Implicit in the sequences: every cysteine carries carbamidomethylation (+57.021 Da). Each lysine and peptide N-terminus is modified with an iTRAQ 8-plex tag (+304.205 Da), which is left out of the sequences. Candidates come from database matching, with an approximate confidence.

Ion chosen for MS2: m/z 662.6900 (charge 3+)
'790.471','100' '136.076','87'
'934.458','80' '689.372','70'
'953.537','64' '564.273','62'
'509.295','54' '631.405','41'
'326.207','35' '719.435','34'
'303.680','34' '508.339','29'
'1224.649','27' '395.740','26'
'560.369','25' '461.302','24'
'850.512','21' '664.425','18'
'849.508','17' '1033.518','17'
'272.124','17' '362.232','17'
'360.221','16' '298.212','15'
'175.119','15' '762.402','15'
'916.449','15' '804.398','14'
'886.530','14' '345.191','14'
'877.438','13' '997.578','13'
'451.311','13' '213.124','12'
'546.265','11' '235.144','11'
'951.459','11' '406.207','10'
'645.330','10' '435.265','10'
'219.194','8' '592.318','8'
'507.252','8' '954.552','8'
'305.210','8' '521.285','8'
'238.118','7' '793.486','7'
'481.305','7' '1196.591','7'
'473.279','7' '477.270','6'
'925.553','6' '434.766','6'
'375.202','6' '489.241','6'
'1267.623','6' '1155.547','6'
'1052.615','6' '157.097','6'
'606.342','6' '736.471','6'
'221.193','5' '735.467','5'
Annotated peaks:
- y(1), 175.119
- y(4), 406.207
- y(5), 507.252
- y(6), 564.273
- y(8), 762.402
- y(9), 877.438
- y(10), 934.458
- y(11), 1033.518
- y(12), 1196.591
- y(13), 1267.623
- b(1), 362.232
- b(2), 509.295
- b(4), 719.435
- b(5), 790.471
- b(6), 953.537
- b(7), 1052.615
- b(9), 1224.649
- y(5)-H2O, 489.241
- y(6)-H2O, 546.265
- y(7)-H2O, 645.330
- y(10)-H2O, 916.449
- y(16)-NH3 2+, 804.398
- a(2), 481.305
- int. VG, 157.097
- int. VGD, 272.124
- imm Y, 136.076
- tag ion, 305.210
Top hit: GFPLAYVGDVVGTGSSR
Match confidence: confident, 99%
Not ruled out: none
Chemical formula: C82[13C]7H140N23[15N]O27 | Monoisotopic mass: 1985.0525 Da | Precursor error: -2.2 ppm | Intensity explained: 55% | Cleavages seen: 12 of 16 | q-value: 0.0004 | Protein: Aconitate hydratase B (PHATRDRAFT_26290, B7FUR4) | Precursor neutral mass: 1985.048 Da

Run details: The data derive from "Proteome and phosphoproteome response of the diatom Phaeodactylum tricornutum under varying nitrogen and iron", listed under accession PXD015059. Organism of origin: Phaeodactylum tricornutum. Sample conditions: material: cells. Proteins were cut into peptides with trypsin. MS instrument: LTQ Orbitrap Velos.